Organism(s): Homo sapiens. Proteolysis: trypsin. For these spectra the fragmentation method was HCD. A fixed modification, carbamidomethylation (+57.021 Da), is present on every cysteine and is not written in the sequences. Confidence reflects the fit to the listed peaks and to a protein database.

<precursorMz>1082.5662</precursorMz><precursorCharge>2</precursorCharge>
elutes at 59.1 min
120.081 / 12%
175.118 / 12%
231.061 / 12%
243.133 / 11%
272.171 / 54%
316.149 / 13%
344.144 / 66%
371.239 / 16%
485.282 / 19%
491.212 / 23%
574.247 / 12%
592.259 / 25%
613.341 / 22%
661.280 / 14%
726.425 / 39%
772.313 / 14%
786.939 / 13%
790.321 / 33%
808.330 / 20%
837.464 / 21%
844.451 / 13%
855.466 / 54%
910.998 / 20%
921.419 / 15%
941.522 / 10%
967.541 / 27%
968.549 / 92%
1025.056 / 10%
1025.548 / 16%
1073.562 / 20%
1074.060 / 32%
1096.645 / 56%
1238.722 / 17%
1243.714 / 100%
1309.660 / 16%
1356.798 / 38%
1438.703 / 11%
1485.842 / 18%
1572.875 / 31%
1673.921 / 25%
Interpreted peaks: y10 = 1243.714 | y8 = 968.549 | b3 = 344.144 | y9 = 1096.645 | y2 = 272.171 | y7 = 855.466 | y6 = 726.425 | y11 = 1356.798 | b7-18 = 790.321 | precursor-17^2 = 1074.060 | y13 = 1572.875 | y16^2 = 967.541 | y14 = 1673.921 | b5 = 592.259 | b4 = 491.212 | y5 = 613.341 | y14^2 = 837.464 | precursor-18^2 = 1073.562 | y15^2 = 910.998 | b7 = 808.330 | y4 = 485.282 | y12 = 1485.842 | y17^2 13C = 1025.548 | y3 = 371.239 | b11 = 1309.660 | b8 = 921.419 | b6-18 = 661.280 | a3 = 316.149 | y13^2 = 786.939 | y1 = 175.118 | b5-18 = 574.247 | b2 = 231.061 | imm(F) = 120.081 | b12 = 1438.703 | internal EI = 243.133 | y17^2 = 1025.056
Peptide call: DDLFTSEIFKLELQNVPR
Confidence: confident
PTMs: none | Matched intensity: 95% | Bond coverage: 17 of 17 | Protein match: tRNA (uracil-5-)-methyltransferase homolog A (TRMT2A, Q8IZ69) | Location: 65-82 | Species: Homo sapiens | Order not fixed by the main ion series: none